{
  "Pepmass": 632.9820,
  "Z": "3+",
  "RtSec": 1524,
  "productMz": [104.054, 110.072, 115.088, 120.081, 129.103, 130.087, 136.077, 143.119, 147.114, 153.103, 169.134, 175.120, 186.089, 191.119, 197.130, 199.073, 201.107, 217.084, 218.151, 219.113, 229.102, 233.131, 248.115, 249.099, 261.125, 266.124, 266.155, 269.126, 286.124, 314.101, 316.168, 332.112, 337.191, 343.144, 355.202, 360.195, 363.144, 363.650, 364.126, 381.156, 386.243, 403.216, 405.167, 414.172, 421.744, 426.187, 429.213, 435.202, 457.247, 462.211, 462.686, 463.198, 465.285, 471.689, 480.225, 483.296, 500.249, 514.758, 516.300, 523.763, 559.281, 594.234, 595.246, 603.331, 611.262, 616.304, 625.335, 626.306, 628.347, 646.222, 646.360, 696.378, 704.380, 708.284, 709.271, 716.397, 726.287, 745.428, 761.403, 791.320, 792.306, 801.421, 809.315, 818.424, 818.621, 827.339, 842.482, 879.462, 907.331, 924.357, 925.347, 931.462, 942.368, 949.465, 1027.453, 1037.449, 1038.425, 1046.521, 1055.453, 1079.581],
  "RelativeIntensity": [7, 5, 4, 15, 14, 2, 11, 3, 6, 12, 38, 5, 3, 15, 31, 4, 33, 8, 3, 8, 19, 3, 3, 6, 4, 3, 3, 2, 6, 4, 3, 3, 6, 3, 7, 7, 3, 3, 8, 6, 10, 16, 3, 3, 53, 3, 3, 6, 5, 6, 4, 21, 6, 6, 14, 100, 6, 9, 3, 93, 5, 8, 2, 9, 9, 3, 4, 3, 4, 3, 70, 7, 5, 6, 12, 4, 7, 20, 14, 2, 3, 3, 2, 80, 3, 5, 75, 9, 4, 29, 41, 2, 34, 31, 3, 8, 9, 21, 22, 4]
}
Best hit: QHDVMDTDLPVYPPAAK (prob. 0.99)
Mods: none; Theoretical neutral mass: 1895.9087 Da; Matched intensity: 61%; Bond coverage: 14 of 16; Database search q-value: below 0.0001; Neutral mass: 1895.924 Da; Residues whose order the peaks leave open: Q1-H2, P14-A15
Fragment assignments: 104.054 is imm. M, 110.072 is imm. H, 129.103 is y1-18, 130.087 is y1-17, 136.077 is imm. Y, 147.114 is y1, 169.134 is PV-28 internal, 197.130 is PV internal, 199.073 is DT-18 internal, 217.084 is DT internal, 218.151 is y2, 233.131 is YP-28 internal, 248.115 is b2-18, 249.099 is b2-17, 261.125 is YP internal, 266.124 is b2, 314.101 is DTD-18 internal, 332.112 is DTD internal, 337.191 is PPAA internal, 360.195 is PVY internal, 363.144 is b3-18, 363.650 is b6(2+), 364.126 is b3-17, 381.156 is b3, 386.243 is y4, 405.167 is b7-18(2+), 414.172 is b7(2+), 421.744 is y8(2+), 429.213 is YPPA internal, 457.247 is PVYP internal, 462.211 is b4-18, 462.686 is b8-18(2+), 463.198 is b4-17, 471.689 is b8(2+), 480.225 is b4, 483.296 is y5, 594.234 is b5-17, 611.262 is b5, 625.335 is PVYPPA internal, 646.360 is y6, 708.284 is b6-18, 709.271 is b6-17, 726.287 is b6, 745.428 is y7, 827.339 is b7, 842.482 is y8, 924.357 is b8-18, 925.347 is b8-17, 942.368 is b8, 1027.453 is a9, 1037.449 is b9-18, 1038.425 is b9-17, 1055.453 is b9

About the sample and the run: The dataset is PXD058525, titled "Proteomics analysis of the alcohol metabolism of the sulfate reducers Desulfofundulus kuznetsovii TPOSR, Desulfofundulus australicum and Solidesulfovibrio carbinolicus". The sample: material: cells; genotype: wild type; treatment: electron donor: ethanol; dose: 20 mM; medium: sulfate basal medium with cobalt and vitamin B12; time: mid-exponential phase. Digestion was done with trypsin. MS instrument: Orbitrap Exploris 480 | fragmentation: HCD.